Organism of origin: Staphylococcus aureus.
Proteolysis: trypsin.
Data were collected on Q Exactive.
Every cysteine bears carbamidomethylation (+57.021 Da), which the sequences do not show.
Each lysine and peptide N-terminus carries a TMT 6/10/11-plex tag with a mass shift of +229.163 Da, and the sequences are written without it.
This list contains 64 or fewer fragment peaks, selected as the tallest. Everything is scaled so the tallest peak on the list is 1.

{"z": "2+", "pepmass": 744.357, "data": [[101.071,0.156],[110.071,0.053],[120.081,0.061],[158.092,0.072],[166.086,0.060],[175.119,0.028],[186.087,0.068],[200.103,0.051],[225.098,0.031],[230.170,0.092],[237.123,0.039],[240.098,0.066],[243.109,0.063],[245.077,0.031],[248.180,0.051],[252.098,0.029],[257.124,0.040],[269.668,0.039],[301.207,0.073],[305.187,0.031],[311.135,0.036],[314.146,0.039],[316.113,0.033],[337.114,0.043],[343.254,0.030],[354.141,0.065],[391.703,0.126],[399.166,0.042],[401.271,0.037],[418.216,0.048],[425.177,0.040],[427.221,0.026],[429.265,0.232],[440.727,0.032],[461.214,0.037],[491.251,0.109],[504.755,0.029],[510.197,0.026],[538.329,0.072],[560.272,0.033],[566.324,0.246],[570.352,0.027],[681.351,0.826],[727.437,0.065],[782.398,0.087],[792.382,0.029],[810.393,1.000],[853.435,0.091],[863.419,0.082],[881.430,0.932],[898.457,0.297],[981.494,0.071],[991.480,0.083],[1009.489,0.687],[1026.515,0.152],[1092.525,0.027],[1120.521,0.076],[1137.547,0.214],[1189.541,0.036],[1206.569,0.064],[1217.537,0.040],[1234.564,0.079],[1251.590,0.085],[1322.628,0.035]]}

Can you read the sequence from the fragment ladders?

A neutral mass of 1486.699 Da follows from the precursor at m/z 744.357 with charge 2+.

Take a proton (1.007) as the start and read the b series from the N-terminus:
b1 301.207: +300.200 = A with the terminal +229.16
b2 429.265: +128.058 = Q
b3 566.324: +137.059 = H
b4 681.351: +115.027 = D
b5 810.393: +129.042 = E
b6 881.430: +71.037 = A
b7 1009.489: +128.059 = Q
b8 1137.547: +128.058 = Q
b9 1251.590: +114.043 = N
b10 1322.628: +71.038 = A
Last b ion to MH+ minus water: 147.07 = F

The peptide in the match is AQHDEAQQNAF, at 1486.700 Da by calculation.

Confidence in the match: 99%
Assigned peaks:
- y1, 166.086
- y2, 237.123
- b1, 301.207
- b2, 429.265
- b3, 566.324
- b4, 681.351
- b5, 810.393
- b6, 881.430
- b7, 1009.489
- b8, 1137.547
- b9, 1251.590
- b10, 1322.628
- y4-H2O, 461.214
- b5-H2O, 792.382
- b6-H2O, 863.419
- b7-H2O, 991.480
- b8-NH3, 1120.521
- b8-H2O++, 560.272
- b9-NH3, 1234.564
- a2, 401.271
- a3, 538.329
- a5, 782.398
- a6, 853.435
- a7, 981.494
- internal-NA-CO, 158.092
- internal-NA, 186.087
- internal-AQ, 200.103
- internal-QN, 243.109
- internal-DE, 245.077
- internal-QQ, 257.124
- internal-QNA, 314.146
- internal-DEA, 316.113
- internal-QHDE, 510.197
- imm Q, 101.071
- imm H, 110.071
- imm F, 120.081
- cleaved tag, 230.170